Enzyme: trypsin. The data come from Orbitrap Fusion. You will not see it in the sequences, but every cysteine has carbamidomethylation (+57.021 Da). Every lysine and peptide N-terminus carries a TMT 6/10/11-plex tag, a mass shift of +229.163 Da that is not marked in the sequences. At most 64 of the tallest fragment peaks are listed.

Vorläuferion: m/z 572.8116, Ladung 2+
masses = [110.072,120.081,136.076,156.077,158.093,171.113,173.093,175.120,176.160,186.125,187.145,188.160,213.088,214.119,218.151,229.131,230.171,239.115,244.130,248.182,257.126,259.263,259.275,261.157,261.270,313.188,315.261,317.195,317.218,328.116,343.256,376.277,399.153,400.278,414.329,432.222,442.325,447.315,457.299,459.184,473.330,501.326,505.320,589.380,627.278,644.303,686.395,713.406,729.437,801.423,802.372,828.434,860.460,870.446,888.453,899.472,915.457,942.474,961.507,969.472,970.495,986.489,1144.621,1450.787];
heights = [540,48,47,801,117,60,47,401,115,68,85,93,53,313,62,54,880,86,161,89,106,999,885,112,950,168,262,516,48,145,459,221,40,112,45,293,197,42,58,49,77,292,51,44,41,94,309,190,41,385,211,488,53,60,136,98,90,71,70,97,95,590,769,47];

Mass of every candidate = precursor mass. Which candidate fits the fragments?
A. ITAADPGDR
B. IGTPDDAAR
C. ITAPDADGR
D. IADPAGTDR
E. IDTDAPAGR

Option B.

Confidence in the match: 0.99
Marked peaks:
mz,ion
175.120,y1+
317.195,y3+
432.222,y4+
644.303,y6+
802.372,y8+
343.256,b1+
400.278,b2+
501.326,b3+
713.406,b5+
828.434,b6+
899.472,b7+
158.093,y1-NH3+
229.131,y2-NH3+
627.278,y6-NH3+
315.261,a1+
473.330,a3+
1144.621,precursor+
328.116,internal PDD
399.153,internal PDDA
230.171,whole tag